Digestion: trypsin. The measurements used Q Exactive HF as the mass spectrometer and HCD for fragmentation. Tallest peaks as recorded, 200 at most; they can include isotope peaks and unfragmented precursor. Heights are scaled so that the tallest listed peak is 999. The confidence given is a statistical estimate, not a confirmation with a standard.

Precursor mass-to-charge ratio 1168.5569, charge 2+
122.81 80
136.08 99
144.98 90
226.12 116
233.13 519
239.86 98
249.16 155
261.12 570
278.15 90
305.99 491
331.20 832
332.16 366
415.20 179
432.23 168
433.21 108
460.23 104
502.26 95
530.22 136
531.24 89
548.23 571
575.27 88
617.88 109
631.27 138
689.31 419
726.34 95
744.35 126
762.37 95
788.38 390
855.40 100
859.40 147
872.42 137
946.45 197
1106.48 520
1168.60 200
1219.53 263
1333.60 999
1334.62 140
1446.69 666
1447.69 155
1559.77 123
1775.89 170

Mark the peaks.
- 1333.60: y(12)
- 331.20: y(3)
- 1446.69: y(13)
- 548.23: int. PYATD
- 261.12: int. PY
- 1106.48: y(10)
- 233.13: int. PY-CO
- 689.31: y(6)
- 788.38: y(7)
- 332.16: int. APY
- 946.45: y(9)
- 1447.69: y(13) M+1
- 859.40: y(8)
- 872.42: b(9)-H2O
- 1559.77: y(14)
- 226.12: b(3)
- 433.21: int. PYAT
- 460.23: y(4)
- 136.08: imm Y
- 575.27: y(5)

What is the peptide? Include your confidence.
GAPYATDTLINLC(+57.02)SAVNDEPSK
Chance of being right: 0.99
Also possible: n/a

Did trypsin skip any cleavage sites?
Zero missed sites.